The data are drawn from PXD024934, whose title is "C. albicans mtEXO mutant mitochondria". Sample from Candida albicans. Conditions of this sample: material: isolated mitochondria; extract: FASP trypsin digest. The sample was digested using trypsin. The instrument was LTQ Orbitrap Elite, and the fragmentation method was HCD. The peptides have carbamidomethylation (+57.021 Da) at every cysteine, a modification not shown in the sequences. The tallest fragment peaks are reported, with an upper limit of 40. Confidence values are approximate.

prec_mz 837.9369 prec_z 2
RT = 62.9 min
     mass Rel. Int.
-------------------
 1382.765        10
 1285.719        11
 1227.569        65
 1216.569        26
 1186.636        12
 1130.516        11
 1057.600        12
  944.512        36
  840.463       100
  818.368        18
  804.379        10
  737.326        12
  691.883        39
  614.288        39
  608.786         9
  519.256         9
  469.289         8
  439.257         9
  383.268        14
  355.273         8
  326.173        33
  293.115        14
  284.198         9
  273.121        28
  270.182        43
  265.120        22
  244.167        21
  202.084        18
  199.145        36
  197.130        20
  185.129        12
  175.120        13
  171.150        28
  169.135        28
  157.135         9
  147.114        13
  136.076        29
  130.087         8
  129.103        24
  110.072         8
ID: YEPVELPNKETLDK (prob. 0.90)
Modifications: none | Precursor mass error: +4.8 ppm | Explained intensity: 31% | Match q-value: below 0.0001 | Species: Candida albicans | Order not fixed by the main ion series: Y1-E2, P7-D13
Peaks accounted for: y1-H2O 129.103, y1-NH3 130.087, immonium Y 136.076, y1 147.114, a2 265.120, b2 293.115, EPV internal 326.173, PVEL internal 439.257, y12^2+ 691.883, y8 944.512, y9 1057.600, y10 1186.636, y11 1285.719, y12 1382.765